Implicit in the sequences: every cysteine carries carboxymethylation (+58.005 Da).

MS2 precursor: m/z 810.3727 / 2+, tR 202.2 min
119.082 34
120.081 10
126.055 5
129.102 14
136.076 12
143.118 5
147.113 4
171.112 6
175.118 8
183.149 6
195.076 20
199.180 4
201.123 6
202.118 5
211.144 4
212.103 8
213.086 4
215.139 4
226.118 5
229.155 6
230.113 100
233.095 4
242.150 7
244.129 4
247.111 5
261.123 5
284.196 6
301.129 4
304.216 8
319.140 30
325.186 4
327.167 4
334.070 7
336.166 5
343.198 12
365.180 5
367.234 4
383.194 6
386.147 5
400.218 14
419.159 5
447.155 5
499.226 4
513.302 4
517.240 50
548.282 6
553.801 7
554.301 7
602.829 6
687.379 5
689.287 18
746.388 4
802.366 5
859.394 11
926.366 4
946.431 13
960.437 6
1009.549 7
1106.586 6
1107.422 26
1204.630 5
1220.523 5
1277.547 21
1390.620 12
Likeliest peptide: TQLGICSGIGDPTHY
Posterior probability: 99%
Modified residues: only the fixed ones
Calculated mass: 1618.7297 Da
Intensity explained: 58%
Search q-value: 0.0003
From protein: Sodium/potassium-transporting ATPase subunit beta (ATP1B2, U3BNL0)
Residues: 155-169
Taxon: Callithrix jacchus
Observed mass: 1618.731 Da
Peak labels:
mz,ion
136.076,Y immonium
143.118,internal LG-CO
171.112,internal LG
202.118,a2
212.103,b2-H2O
213.086,b2-NH3
230.113,b2
242.150,internal QL
284.196,internal LGI
301.129,y2-H2O
319.140,y2
325.186,b3-H2O
336.166,internal PTH
343.198,b3
383.194,b4-NH3
400.218,b4
419.159,internal GICS
499.226,y4-H2O
513.302,b5
517.240,y4
689.287,y6
802.366,y7
859.394,y8
946.431,y9
1220.523,y11
1277.547,y12
1390.620,y13

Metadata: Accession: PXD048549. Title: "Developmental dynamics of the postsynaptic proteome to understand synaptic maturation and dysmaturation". Species listed for the study: Callithrix jacchus and Mus musculus. The study tracks how the protein composition of the postsynaptic density changes during brain development in mice (2 to 12 weeks) and common marmosets (0 to 24 months) using label-free proteomics of purified postsynaptic density fractions. This dataset holds a single marmoset brain run, so it supports no within-dataset comparison. The peptides come from proteins digested with trypsin. Mass spectrometer Q Exactive HF-X, fragmentation HCD.